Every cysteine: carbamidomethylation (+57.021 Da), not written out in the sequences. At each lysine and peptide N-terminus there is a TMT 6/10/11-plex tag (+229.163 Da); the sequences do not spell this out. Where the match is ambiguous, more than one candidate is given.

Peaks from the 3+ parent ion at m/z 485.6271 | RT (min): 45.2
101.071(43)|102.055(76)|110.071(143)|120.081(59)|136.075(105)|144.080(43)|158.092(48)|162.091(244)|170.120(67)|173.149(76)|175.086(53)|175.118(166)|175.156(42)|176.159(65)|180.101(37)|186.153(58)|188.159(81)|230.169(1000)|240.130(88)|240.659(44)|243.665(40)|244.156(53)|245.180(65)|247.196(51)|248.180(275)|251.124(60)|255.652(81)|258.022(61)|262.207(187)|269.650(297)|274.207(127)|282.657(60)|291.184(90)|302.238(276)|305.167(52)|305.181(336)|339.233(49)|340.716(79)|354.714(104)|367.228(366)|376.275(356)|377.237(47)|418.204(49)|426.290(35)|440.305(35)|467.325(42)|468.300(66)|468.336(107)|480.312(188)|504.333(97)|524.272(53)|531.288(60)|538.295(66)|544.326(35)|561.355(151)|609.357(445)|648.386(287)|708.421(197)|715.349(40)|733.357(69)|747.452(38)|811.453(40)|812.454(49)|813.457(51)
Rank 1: HLEVVSGQK
Estimated probability: 0.99
Modifications: only the fixed ones; Molecular formula: C59[13C]8H113N15[15N]2O18; Calculated mass: 1453.8659 Da; Precursor mass error: -4.4 ppm; Explained intensity: 51%; Bonds covered: 8 of 8; Protein match: Protein CIP2A (Cip2a, Q8BWY9); Residues: 32-40; Species: Mus musculus; Precursor neutral mass: 1453.859 Da
Peak labels: 101.071 = immonium Q | 102.055 = immonium E | 110.071 = immonium H | 230.169 = intact tag | 240.659 = b2++ | 244.156 = y2-NH3++ | 305.181 = b3++ | 339.233 = a1+ | 354.714 = b4++ | 367.228 = b1+ | 376.275 = y1+ | 480.312 = b2+ | 504.333 = y2+ | 544.326 = y3-NH3+ | 561.355 = y3+ | 609.357 = b3+ | 648.386 = y4+ | 708.421 = b4+ | 747.452 = y5+

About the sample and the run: The sample was prepared from Mus musculus. Conditions of this sample: material: CD4+ T cell blasts; extract: streptavidin affinity purification; mixed: p110δ-AviTag vs control pull-down, unstimulated vs TCR-stimulated. The digestion used trypsin. Instrument: Q Exactive Plus, HCD.